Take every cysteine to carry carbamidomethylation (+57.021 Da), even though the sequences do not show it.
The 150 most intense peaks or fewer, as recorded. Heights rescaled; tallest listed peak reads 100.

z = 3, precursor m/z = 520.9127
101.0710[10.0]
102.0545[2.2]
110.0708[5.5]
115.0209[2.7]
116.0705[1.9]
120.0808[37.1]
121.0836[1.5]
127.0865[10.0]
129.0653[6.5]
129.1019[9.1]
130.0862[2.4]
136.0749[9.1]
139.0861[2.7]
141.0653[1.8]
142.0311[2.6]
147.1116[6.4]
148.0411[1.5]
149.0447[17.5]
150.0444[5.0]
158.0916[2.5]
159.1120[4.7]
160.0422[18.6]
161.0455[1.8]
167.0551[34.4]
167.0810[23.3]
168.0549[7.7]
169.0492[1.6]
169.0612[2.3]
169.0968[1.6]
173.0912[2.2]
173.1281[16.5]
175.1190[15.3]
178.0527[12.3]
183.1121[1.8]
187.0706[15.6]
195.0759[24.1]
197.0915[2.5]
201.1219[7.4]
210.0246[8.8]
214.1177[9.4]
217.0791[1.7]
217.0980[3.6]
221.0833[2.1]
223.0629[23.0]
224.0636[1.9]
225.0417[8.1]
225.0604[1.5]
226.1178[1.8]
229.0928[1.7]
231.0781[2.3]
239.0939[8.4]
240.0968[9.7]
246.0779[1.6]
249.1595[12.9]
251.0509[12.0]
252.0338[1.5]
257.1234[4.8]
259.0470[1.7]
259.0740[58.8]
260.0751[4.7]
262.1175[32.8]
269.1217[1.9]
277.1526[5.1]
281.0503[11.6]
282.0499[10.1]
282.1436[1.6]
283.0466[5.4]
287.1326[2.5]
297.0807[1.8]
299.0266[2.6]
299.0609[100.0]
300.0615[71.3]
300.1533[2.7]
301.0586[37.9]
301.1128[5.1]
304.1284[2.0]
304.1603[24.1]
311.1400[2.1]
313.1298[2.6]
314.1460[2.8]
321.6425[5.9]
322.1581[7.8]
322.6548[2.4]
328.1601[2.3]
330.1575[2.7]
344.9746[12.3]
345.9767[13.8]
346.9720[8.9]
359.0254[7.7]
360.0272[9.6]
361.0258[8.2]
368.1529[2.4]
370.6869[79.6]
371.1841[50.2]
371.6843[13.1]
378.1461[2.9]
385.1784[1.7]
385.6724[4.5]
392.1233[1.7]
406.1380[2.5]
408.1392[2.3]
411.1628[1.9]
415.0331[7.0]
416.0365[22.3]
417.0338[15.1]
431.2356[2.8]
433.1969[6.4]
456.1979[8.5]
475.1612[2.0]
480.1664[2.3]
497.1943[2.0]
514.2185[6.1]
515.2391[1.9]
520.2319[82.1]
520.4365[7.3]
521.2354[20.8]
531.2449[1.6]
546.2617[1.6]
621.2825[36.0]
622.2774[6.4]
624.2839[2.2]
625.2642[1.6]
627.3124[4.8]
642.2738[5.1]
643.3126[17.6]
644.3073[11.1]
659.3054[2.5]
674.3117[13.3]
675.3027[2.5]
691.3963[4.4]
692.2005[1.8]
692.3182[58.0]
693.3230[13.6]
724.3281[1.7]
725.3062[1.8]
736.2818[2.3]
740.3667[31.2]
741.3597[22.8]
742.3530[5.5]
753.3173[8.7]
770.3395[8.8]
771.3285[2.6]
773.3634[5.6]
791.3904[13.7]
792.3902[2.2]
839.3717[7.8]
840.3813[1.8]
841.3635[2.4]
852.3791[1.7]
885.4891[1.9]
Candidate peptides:
1. VNNGEQQVATSEER [99%]
Modifications: none
Molecular formula: C61H101N21O27
Theoretical neutral mass: 1559.7176 Da
Share of listed intensity explained: 17%
Cleavages seen: 11 of 13
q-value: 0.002
Source protein: Uncharacterized protein DDB_G0288133 (DDB_G0288133, Q54JD4)
Observed mass: 1559.716 Da
Fragment annotation: [(692.3182, "y6"), (621.2825, "y5"), (304.1603, "y2"), (175.1190, "y1"), (791.3904, "y7"), (693.3230, "y6 isotope"), (674.3117, "y12 2+"), (101.0710, "immonium Q"), (214.1177, "b2"), (770.3395, "b7"), (753.3173, "b7-NH3"), (433.1969, "y3"), (514.2185, "b5"), (773.3634, "y7-H2O"), (642.2738, "b6"), (197.0915, "b2-NH3"), (158.0916, "y1-NH3"), (287.1326, "y2-NH3"), (675.3027, "y6-NH3"), (368.1529, "b4-NH3"), (328.1601, "b3"), (102.0545, "immonium E"), (792.3902, "y7 isotope"), (311.1400, "y5 2+"), (497.1943, "b5-NH3"), (515.2391, "precursor-NH3 3+"), (385.1784, "b4"), (852.3791, "b8-NH3"), (625.2642, "b6-NH3")]

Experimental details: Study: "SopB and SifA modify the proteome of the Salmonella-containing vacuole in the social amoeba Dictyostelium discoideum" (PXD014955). Species listed for the study: Dictyostelium discoideum and Salmonella enterica subsp. enterica serovar Typhimurium str. 14028S. Conditions of this sample: fraction: gel slice 7. The proteins underwent trypsin digestion. Acquired on Q Exactive with HCD.